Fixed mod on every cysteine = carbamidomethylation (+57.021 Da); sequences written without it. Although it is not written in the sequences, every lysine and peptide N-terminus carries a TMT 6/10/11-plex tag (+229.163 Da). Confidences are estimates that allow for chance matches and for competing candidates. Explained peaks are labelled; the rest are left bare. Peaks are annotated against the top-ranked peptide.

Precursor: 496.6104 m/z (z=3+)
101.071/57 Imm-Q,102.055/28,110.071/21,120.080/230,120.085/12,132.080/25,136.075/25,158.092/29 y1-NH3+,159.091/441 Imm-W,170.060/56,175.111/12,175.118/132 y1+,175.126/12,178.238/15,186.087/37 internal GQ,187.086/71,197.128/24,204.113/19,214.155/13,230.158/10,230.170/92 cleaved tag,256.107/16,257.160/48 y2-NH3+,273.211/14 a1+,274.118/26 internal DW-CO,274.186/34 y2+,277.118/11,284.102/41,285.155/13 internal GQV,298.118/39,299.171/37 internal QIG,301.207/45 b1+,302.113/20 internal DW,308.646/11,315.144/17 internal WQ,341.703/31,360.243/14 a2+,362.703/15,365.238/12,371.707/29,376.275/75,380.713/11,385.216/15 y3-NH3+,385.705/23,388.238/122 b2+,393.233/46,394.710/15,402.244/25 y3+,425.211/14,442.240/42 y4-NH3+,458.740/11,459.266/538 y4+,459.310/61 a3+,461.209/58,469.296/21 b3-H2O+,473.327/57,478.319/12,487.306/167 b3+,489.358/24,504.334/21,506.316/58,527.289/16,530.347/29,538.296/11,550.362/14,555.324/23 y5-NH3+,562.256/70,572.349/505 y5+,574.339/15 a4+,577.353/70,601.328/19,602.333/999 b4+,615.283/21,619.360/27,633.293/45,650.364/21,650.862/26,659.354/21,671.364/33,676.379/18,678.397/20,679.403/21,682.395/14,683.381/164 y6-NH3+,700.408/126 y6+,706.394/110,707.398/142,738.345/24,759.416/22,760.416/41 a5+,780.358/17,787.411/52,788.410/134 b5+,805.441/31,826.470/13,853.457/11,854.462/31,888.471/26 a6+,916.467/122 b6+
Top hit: ASVDWQIGQVR
Estimated confidence: high
Alternatives: none in contention
Calculated mass: 1486.8095 Da
Backbone bonds with an ion: 10 of 10
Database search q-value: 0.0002
Taxon: Felis catus
Observed mass: 1486.809 Da
Residues whose order the peaks leave open: none

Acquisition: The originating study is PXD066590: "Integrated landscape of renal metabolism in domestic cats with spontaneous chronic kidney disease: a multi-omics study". Sample from Felis catus. Experimental condition: material: kidney cortex. Proteins were cut into peptides with trypsin. The experiment used Orbitrap Fusion Lumos as its mass spectrometer.